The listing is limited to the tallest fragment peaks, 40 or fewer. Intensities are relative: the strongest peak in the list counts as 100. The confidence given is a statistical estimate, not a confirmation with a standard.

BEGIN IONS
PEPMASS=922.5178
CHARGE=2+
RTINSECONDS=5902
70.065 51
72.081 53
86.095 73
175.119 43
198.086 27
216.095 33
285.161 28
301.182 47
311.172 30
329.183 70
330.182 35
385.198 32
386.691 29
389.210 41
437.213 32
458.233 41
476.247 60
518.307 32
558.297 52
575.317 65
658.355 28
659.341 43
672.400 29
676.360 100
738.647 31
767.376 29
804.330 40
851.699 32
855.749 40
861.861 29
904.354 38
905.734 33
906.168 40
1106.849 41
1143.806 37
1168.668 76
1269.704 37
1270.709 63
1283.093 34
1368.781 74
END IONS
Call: NTLFVTPNSVVALVGAGGK
Match probability: 0.90
PTMs: none
Molecular formula: C83H138N22O25
Calculated monoisotopic mass: 1843.0203 Da
Mass error: +0.4 ppm
Intensity explained: 59%
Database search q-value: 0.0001
Protein: Transcriptional regulator (HFX_2853, I3R8G3)
Annotated peaks: 70.065 [immonium P] | 72.081 [immonium V] | 86.095 [immonium L/I] | 198.086 [b2-18] | 216.095 [b2] | 301.182 [a3] | 311.172 [b3-18] | 329.183 [b3] | 389.210 [y5] | 458.233 [b4-18] | 476.247 [b4] | 558.297 [b5-17] | 575.317 [b5] | 658.355 [b6-18] | 659.341 [b6-17] | 672.400 [y8] | 676.360 [b6] | 1168.668 [y13] | 1269.704 [y14] | 1368.781 [y15]

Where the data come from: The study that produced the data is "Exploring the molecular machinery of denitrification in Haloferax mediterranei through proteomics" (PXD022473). The biological source of the sample is Haloferax mediterranei ATCC 33500. Conditions of this sample: strain: R-4 (ATCC 33500); material: membrane fraction (detergent micelles); genotype: wild type; treatment: anaerobic with 50 mM nitrate (denitrifying); time: 6 days anaerobic incubation; medium: 20% salt water with 0.5% yeast extract; extract: Triton X-100 solubilised membrane proteins; method: reversed-phase peptide LC, positive ESI QTOF, Auto MS/MS. The proteins had been digested by trypsin. The fragmentation method was CID.